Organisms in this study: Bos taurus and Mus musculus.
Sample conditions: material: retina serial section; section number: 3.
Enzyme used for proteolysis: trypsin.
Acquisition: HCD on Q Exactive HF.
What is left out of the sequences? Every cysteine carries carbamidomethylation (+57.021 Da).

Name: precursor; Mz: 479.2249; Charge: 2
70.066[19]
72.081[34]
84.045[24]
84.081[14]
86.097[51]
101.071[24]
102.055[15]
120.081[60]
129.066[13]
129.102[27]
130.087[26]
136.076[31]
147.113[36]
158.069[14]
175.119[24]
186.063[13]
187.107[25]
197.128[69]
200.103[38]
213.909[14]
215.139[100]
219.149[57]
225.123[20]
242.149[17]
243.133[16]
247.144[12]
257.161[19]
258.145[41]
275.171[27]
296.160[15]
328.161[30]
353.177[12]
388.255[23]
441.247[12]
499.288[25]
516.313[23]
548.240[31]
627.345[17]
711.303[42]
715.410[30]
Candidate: VFYGNSDR [high]
Calculated mass: 956.4352 Da
Intensity explained: 26%
Bond coverage: 3 of 7
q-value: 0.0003
Observed mass: 956.435 Da
Annotation:
175.119: y1
548.240: y5
711.303: y6
247.144: b2
219.149: a2
72.081: Imm-V
120.081: Imm-F
136.076: Imm-Y